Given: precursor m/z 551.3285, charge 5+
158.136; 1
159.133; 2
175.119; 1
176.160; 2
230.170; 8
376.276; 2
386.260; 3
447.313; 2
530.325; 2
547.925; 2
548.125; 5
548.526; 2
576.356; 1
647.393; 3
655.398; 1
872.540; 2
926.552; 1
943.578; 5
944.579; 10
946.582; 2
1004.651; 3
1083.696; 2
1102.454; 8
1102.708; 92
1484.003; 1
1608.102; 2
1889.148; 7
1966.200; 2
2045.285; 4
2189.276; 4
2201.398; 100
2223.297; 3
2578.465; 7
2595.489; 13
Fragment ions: y(1) at 175.119, y(16) at 2223.297, b(3) at 530.325, b(12) at 1966.200, precursor-17^5+ at 547.925, whole tag at 230.170, precursor-17^5+ 13C at 548.125
Putative peptide: [TMT6plex]-SGRPAELK[TMT6plex]VPK[TMT6plex]DRPQGSSR [weak, 60%]; alternatively something else [weak, 40%]
Neutral mass: 2751.606 Da

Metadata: Sample source (organism): Homo sapiens. The sample: strain: SPC2 induced pluripotent stem cell line; material: iPSC-derived alveolar epithelial type 2 cells; time: day 113 of differentiation; medium: CK+DCI medium, 3D Matrigel alveolospheres. The digest was prepared with trypsin. These spectra were measured on Q Exactive HF-X. Charge deconvolution was applied to those fragments whose charge was readable.